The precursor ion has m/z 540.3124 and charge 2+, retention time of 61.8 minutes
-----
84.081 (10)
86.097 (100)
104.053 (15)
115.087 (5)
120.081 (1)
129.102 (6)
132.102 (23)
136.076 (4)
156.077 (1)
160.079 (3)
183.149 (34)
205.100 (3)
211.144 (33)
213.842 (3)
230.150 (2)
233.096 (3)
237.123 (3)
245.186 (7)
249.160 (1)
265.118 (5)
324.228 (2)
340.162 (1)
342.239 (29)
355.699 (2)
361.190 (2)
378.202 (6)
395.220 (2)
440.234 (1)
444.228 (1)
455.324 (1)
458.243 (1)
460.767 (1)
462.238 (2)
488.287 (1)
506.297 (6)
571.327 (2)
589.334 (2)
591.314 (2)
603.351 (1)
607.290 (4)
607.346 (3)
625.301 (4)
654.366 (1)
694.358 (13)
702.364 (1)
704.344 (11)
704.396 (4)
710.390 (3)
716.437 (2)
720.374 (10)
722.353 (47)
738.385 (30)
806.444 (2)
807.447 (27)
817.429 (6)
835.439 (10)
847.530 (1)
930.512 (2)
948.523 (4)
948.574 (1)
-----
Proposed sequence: MTKTYIPIL
Estimated confidence: 99%
Mods: none; Molecular formula: C51H86N10O13S; Calculated mass: 1078.6097 Da; Mass error: +0.5 ppm; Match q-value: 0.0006; From protein: Transmembrane protein 69 (TMEM69, Q5SWH9); Position in protein: 117-125; Taxon: Homo sapiens; Measured neutral mass: 1078.610 Da
Peak assignments: 86.097: immonium L/I; 183.149: IP-CO internal; 211.144: IP internal; 738.385: b6; 342.239: y3; 807.447: a7; 132.102: y1; 104.053: immonium M; 84.081: immonium K-NH3; 835.439: b7; 720.374: b6-H2O; 245.186: y2; 506.297: KTYI internal; 378.202: TYI internal; 817.429: b7-H2O; 265.118: TY internal; 948.523: b8; 625.301: b5; 607.290: b5-H2O; 136.076: immonium Y; 205.100: a2; 233.096: b2; 237.123: TY-CO internal; 710.390: a6; 230.150: TK internal; 462.238: b4; 361.190: b3; 930.512: b8-H2O; 324.228: y3-H2O; 444.228: b4-H2O; 847.530: y7; 948.574: y8; 455.324: y4

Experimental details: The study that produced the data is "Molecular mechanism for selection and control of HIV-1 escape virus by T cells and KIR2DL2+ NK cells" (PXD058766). Species in the dataset: Homo sapiens and Human immunodeficiency virus 1. Experimental condition: strain: CD4.221-C*12:02; material: B lymphoblastoid cells; treatment: HIV-1 NL4-3 PolV472A infection; genotype: virus Pol V472A mutant; time: 3 days post infection; extract: HLA class I peptides (W6/32 immunoprecipitation); fraction: odd fraction pool. Take into account that no protease digestion was applied to these peptides. Run on Q Exactive HF.